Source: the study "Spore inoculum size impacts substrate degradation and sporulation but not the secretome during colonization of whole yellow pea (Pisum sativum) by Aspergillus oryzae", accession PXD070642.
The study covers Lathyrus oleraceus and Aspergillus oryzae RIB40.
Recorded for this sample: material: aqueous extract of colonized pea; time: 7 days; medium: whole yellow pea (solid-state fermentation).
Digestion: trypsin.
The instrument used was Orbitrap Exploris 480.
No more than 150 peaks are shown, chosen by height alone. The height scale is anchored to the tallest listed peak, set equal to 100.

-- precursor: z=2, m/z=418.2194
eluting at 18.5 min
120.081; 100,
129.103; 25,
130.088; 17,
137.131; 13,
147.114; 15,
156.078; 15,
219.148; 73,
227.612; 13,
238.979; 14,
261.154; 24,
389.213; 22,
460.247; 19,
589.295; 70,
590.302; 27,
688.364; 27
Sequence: FVEAGAGGK (confidence 99%)
Modifications: none
Elemental formula: C37H58N10O12
Calculated monoisotopic mass: 834.4236 Da
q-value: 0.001
Source protein: Cell wall mannoprotein 1 (AO090011000119, Q2U193)
Order not shown by the fragments: G5-A6
Marked peaks: 120.081 = imm(F), 129.103 = y1-18, 130.088 = y1-17, 147.114 = y1, 219.148 = a2, 261.154 = y3, 389.213 = y5, 460.247 = y6, 589.295 = y7, 590.302 = y7 iso1, 688.364 = y8